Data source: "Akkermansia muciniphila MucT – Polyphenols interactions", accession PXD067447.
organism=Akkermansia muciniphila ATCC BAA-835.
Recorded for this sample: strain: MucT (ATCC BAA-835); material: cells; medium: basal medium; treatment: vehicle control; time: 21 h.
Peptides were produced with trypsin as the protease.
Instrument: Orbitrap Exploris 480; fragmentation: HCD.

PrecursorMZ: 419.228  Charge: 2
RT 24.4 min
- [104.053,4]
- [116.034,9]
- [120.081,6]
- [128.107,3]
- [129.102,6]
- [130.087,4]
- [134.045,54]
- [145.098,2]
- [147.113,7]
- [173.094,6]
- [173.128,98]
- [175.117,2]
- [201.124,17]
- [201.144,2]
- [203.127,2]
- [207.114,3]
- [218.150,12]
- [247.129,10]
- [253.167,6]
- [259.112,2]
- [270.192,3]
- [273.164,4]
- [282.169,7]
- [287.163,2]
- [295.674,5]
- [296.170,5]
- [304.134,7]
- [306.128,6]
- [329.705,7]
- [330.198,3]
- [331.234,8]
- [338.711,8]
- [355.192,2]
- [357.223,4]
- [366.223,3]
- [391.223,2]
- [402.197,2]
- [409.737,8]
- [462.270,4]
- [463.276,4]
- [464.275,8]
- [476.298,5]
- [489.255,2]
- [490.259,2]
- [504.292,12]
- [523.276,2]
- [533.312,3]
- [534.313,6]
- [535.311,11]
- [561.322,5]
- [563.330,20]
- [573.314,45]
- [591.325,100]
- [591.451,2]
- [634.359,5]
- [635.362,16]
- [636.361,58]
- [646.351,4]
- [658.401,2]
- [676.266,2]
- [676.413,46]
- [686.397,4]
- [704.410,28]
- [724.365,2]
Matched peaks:
| m/z | ion |
|---|---|
| 116.034 | y1-H2O |
| 120.081 | imm(F) |
| 134.045 | y1 |
| 247.129 | y2 |
| 253.167 | b2-NH3 |
| 270.192 | b2 |
| 287.163 | b5-H2O 2+ |
| 296.170 | b5 2+ |
| 357.223 | b3 |
| 476.298 | a4 |
| 504.292 | b4 |
| 563.330 | a5 |
| 573.314 | b5-H2O |
| 591.325 | b5 |
| 676.413 | a6 |
| 686.397 | b6-H2O |
| 704.410 | b6 |
| 724.365 | y6 |
Proposed sequence: IRSFSLD - 0.98
Modifications: none | Explained intensity: 49% | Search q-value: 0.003 | From protein: Glutamate--tRNA ligase (gltX, B2UN91) | Taxon: Akkermansia muciniphila | Neutral mass: 836.441 Da | Residues the ladder does not order: none